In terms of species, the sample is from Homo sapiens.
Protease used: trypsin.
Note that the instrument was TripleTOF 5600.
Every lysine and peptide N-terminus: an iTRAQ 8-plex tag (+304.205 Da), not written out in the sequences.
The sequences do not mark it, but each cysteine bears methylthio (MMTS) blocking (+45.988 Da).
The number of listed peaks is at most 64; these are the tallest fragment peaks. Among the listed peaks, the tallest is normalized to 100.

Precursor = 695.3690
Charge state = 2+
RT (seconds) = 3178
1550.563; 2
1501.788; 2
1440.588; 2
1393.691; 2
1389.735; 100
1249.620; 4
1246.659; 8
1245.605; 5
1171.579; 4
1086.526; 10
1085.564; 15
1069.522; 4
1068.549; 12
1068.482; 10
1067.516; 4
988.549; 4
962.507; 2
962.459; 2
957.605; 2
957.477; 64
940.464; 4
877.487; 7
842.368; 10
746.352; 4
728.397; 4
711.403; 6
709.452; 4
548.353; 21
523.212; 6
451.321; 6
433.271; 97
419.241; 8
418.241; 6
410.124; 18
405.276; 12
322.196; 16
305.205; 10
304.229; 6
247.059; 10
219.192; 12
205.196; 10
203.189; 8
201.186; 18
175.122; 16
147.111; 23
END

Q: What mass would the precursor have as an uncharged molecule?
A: By the relation M = (m/z − 1.00728) × 2, M is 1388.723 Da.

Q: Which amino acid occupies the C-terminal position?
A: Arginine, i.e. R.

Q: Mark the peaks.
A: 175.122: y1 +R, 548.353: y4 +ILF, 957.477: y7 +PCY, 433.271: b1 +Q, 842.368: b4 +PCY, 1068.549: b6 +IL, 418.241: y3-NH3, 405.276: a1, 1389.735: p

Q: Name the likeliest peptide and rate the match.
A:
  QPCYILFR (probable)

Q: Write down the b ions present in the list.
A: b1, b4 and b6.

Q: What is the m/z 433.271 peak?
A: Ion: b1. m/z: 433.271. Corresponds to the first residue (Q), charge 1+.

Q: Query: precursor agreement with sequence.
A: theoretical_mz=695.3699; error=-1.2 ppm.